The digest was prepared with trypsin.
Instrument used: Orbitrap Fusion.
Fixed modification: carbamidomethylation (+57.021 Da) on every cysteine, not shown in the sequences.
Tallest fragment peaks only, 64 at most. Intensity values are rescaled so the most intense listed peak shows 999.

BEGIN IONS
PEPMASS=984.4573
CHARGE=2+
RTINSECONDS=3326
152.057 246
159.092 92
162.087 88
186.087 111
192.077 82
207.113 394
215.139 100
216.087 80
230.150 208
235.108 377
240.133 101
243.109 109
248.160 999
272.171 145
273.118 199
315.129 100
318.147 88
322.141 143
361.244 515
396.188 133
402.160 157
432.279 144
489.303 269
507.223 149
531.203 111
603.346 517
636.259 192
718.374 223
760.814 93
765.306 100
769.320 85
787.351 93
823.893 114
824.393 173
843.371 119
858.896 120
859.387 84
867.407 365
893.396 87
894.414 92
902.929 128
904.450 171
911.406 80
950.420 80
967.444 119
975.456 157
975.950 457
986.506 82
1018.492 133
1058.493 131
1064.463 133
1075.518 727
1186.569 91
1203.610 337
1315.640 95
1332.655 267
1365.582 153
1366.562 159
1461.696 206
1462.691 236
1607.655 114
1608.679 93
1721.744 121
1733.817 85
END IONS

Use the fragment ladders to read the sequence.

Precursor: m/z 984.4573; charge: 2+; neutral mass: 1966.900 Da.

In the y series, reading runs from the C-terminus and begins at water plus a proton (19.018):
y2 248.160: +229.142 = a gap, perhaps K + T
y3 361.244: +113.084 = L/I
y4 432.279: +71.035 = A
y5 489.303: +57.024 = G
y6 603.346: +114.043 = N
y7 718.374: +115.028 = D
y8 904.450: +186.076 = W
y9 1018.492: +114.042 = N
y10 1075.518: +57.026 = G
y11 1203.610: +128.092 = K
y12 1332.655: +129.045 = E
y13 1461.696: +129.041 = E
y 1733.817: +272.121 = residues not identified by this step
Last y ion to whole peptide (MH+): 234.09 = a gap, perhaps A + Y, or F + S

With a proton (1.007) as the starting point, the b ladder from the N-terminus reads:
b2 235.108: +234.101 = a gap, perhaps A + Y, or F + S, or H + P
b3 322.141: +87.033 = S
b5 507.223: +185.082 = a gap, perhaps A + N, or G + Q
b6 636.259: +129.036 = E
b7 765.306: +129.047 = E
b8 893.396: +128.090 = K
b9 950.420: +57.024 = G
b10 1064.463: +114.043 = N
b12 1365.582: +301.119 = a gap, perhaps D + W

From these steps alone: {234.101}S{185.082}EEKGNWDNGAL{229.142}. Any L could be I.

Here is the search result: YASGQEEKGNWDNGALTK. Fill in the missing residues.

234.101 Da is YA, whose residues add up to 234.100.
185.082 Da is GQ, whose residues add up to 185.080.
229.142 Da is TK, whose residues add up to 229.143.
Whole peptide: calculated 1966.902 Da, measured 1966.900.

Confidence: firm
Interpreted peaks: 248.160 y2 | 361.244 y3 | 432.279 y4 | 489.303 y5 | 603.346 y6 | 718.374 y7 | 904.450 y8 | 1018.492 y9 | 1075.518 y10 | 1203.610 y11 | 1332.655 y12 | 1461.696 y13 | 823.893 y15++ | 1733.817 y16 | 867.407 y16++ | 902.929 y17++ | 235.108 b2 | 322.141 b3 | 507.223 b5 | 636.259 b6 | 765.306 b7 | 893.396 b8 | 950.420 b9 | 1064.463 b10 | 1365.582 b12 | 1607.655 b15 | 911.406 b17++ | 230.150 y2-H2O | 1058.493 y10-NH3 | 1315.640 y12-NH3 | 858.896 y16-NH3++ | 894.414 y17-NH3++ | 207.113 a2 | 975.456 precursor-H2O++ | 975.950 precursor-NH3++ | 186.087 internal GQ | 215.139 internal LT | 243.109 internal NGA | 273.118 internal SGQ | 315.129 internal GQE | 402.160 internal SGQE | 159.092 imm W | 824.393 y15++ M+1 | 1462.691 y13 M+1